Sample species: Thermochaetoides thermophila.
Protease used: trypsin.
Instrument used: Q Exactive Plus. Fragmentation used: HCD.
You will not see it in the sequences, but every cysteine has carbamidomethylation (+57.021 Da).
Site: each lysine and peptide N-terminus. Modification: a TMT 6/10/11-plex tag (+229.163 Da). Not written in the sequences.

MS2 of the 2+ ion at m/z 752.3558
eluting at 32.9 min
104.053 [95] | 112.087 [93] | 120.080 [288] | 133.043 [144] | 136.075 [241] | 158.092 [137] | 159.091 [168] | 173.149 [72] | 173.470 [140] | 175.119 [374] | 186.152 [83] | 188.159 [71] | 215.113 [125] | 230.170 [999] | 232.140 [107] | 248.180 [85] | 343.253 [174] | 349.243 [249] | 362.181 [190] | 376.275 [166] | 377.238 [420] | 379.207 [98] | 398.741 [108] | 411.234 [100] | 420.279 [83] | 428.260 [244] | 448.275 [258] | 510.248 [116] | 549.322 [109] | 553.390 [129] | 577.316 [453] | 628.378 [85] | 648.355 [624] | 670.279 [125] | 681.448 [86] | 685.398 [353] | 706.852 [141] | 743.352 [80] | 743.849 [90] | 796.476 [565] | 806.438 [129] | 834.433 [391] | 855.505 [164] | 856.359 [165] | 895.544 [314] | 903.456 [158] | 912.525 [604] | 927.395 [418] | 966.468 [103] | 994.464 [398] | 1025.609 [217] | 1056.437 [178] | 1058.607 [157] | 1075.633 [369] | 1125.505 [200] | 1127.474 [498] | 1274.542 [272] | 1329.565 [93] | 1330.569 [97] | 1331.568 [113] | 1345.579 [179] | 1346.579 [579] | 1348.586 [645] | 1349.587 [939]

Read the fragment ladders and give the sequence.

The 2+ precursor at m/z 752.3558 corresponds to a neutral mass of 1502.697 Da.

Take water plus a proton (19.018) as the start and read the y series from the C-terminus:
y1 175.119: +156.101 = R
y2 232.140: +57.021 = G
y3 379.207: +147.067 = F
y4 510.248: +131.041 = M
y5 670.279: +160.031 = C(+57.02)
y6 856.359: +186.080 = W
y7 927.395: +71.036 = A
y8 1056.437: +129.042 = E
y9 1127.474: +71.037 = A
MH+ exceeds the last y ion by 376.23, corresponding to F with the terminal +229.16

The b series is read from the N-terminus and starts from a proton (1.007):
b1 377.238: +376.231 = F with the terminal +229.16
b2 448.275: +71.037 = A
b3 577.316: +129.041 = E
b4 648.355: +71.039 = A
b5 834.433: +186.078 = W
b6 994.464: +160.031 = C(+57.02)
b7 1125.505: +131.041 = M
Subtracting water and the last b ion from MH+: 360.19 = residues not identified by this step

It matches FAEAWCMFGR, which is 1502.700 Da by calculation.

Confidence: confident
Explained peaks: 175.119 y1, 232.140 y2, 379.207 y3, 510.248 y4, 670.279 y5, 856.359 y6, 927.395 y7, 1056.437 y8, 1127.474 y9, 377.238 b1, 448.275 b2, 577.316 b3, 648.355 b4, 834.433 b5, 994.464 b6, 1125.505 b7, 158.092 y1-NH3, 215.113 y2-NH3, 362.181 y3-NH3, 349.243 a1, 420.279 a2, 549.322 a3, 806.438 a5, 966.468 a6, 743.352 prec-H2O²⁺, 743.849 prec-NH3²⁺, 104.053 M immonium, 112.087 R-NH3 immonium, 120.080 F immonium, 133.043 C(cam) immonium, 159.091 W immonium, 230.170 intact tag